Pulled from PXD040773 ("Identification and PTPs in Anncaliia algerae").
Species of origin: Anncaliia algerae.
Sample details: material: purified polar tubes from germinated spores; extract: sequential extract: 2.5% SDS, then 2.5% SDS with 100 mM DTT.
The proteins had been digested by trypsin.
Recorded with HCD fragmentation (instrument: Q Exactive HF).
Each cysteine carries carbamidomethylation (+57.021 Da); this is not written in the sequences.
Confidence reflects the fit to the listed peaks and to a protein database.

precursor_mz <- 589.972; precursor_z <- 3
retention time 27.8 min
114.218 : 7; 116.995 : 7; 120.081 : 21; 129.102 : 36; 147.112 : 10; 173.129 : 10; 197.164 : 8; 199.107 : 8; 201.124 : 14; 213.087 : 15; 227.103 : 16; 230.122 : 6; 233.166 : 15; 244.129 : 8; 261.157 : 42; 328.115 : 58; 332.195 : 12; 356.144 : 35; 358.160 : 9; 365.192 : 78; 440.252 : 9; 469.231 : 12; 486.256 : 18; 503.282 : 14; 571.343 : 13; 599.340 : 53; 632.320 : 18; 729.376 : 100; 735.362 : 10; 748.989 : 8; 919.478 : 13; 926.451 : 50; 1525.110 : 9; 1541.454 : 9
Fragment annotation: y1 147.112; y2 261.157; y4 503.282; y5 632.320; y6 729.376; y6++ 365.192; b4 486.256; b5 599.340; b8 926.451; y1-H2O 129.102; y2-NH3 244.129; b4-NH3 469.231; a5 571.343; internal PE-CO 199.107; internal PD 213.087; internal PE 227.103; internal PDD 328.115; internal PEE 356.144; internal IED 358.160
Likeliest peptide: KIEDIPDDLPEELNK, probability 0.99
Molecular formula: C77H126N18O29
Theoretical neutral mass: 1766.8938 Da